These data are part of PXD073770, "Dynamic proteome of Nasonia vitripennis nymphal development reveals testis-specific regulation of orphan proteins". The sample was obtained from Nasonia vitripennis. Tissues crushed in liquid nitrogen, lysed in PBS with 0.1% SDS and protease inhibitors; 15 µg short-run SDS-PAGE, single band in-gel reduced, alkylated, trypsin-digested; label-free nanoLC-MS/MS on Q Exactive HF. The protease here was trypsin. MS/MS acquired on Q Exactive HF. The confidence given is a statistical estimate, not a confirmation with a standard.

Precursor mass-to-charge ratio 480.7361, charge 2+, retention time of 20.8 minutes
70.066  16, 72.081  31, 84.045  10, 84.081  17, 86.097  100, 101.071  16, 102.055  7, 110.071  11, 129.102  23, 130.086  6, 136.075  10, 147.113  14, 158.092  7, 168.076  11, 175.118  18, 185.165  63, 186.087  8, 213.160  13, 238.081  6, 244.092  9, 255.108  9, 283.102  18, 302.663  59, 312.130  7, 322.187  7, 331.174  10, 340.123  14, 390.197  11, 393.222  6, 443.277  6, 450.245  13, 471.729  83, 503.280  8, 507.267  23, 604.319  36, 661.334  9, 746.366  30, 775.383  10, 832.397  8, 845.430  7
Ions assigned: 175.118 -> y1 | 322.187 -> y2 | 393.222 -> y3 | 450.245 -> y4 | 507.267 -> y5 | 604.319 -> y6 | 302.663 -> y6^2 | 661.334 -> y7 | 331.174 -> y7^2 | 775.383 -> y9 | 832.397 -> y10 | 186.087 -> b2 | 168.076 -> b2-H2O | 283.102 -> b4-NH3 | 340.123 -> b5-NH3 | 101.071 -> a1 | 158.092 -> a2 | 471.729 -> prec-H2O^2 | 70.066 -> imm(P) | 84.045 -> imm(Q-NH3)
Suggested sequence: QGGGGPGGAFR 0.99
Mods: none | Chemical formula: C40H61N15O13 | Theoretical neutral mass: 959.4573 Da | Precursor mass error: +0.3 ppm | Intensity explained: 49% | Protein match: J domain-containing protein (A0A7M7IRE2) | Position in protein: 152-162 | Organism: Nasonia vitripennis | Residues whose order the peaks leave open: none